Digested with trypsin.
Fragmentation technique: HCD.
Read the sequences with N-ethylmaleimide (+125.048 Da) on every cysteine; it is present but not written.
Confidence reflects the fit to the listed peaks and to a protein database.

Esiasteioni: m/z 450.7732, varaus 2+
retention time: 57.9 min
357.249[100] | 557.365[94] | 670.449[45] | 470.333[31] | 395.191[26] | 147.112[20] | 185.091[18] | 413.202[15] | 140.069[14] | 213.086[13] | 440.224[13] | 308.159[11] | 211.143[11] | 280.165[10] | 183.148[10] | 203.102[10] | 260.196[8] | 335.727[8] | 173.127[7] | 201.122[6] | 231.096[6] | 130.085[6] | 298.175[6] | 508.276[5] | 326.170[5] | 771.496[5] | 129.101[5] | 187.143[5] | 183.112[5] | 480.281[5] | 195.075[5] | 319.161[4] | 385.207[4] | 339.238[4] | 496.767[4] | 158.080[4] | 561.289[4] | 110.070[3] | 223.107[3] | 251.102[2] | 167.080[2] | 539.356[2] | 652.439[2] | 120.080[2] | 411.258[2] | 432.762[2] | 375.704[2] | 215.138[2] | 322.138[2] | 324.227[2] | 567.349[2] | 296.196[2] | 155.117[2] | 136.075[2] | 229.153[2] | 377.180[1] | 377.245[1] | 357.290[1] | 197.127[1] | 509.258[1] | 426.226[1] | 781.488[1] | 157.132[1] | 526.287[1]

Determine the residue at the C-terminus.
K (lysine).

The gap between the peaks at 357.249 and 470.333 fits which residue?
Gap 113.084: leucine or isoleucine (L/I), residue mass 113.084.

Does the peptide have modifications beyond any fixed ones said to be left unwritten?
No, none to report.

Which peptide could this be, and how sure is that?
1) ETLSLPLK	firm

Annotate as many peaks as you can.
y1-H2O+ at 129.101, y1-NH3+ at 130.085, y1+ at 147.112, LS-CO internal at 173.127, LS-H2O internal at 183.112, LP-CO internal at 183.148, TL-CO internal at 187.143, TL-H2O internal at 197.127, LS internal at 201.122, a2+ at 203.102, LP internal at 211.143, b2-H2O+ at 213.086, TL internal at 215.138, b2+ at 231.096, y2+ at 260.196, SLP-H2O internal at 280.165, SLP internal at 298.175, LPL internal at 324.227, b3-H2O+ at 326.170, y6++ at 335.727, y3-H2O+ at 339.238, y3+ at 357.249, y7-H2O++ at 377.245, LSLP internal at 411.258, b4-H2O+ at 413.202, y4+ at 470.333, b5-H2O+ at 526.287, y5-H2O+ at 539.356, y5+ at 557.365, y6-H2O+ at 652.439, y6+ at 670.449, y7+ at 771.496

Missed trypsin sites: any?
Count: 0.